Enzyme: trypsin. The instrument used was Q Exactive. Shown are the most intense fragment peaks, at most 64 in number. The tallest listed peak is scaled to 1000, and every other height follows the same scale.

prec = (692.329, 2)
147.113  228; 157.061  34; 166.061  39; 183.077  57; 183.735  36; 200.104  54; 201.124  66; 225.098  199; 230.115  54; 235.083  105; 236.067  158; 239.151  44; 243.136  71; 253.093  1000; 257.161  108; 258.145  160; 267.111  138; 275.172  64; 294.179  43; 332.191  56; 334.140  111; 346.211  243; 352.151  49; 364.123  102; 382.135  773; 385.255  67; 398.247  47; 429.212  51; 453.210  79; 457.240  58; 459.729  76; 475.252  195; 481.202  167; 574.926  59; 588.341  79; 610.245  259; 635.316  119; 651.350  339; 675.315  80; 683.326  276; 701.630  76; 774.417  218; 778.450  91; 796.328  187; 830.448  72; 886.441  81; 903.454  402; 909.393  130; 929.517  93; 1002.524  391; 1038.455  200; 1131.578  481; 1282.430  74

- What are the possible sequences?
  DHEVEWLEAQK
Assignment confidence: 99%

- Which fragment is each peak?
  - y1, 147.113
- internal AQ, 200.104
- a2, 225.098
- b2-H2O, 235.083
- internal LE, 243.136
- b2, 253.093
- y2-H2O, 257.161
- y2-NH3, 258.145
- internal HE, 267.111
- y2, 275.172
- y3, 346.211
- b3-H2O, 364.123
- b3, 382.135
- internal EWL, 429.212
- a4, 453.210
- y4-H2O, 457.240
- y4, 475.252
- b4, 481.202
- y5, 588.341
- b5, 610.245
- p-H2O++, 683.326
- y6, 774.417
- b6, 796.328
- y7-NH3, 886.441
- y7, 903.454
- y8, 1002.524
- b8, 1038.455
- y9, 1131.578

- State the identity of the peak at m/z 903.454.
  m/z 903.454 is identified as y7, representing the last 7 residues (EWLEAQK), charge 1+.

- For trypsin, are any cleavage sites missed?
  It has none.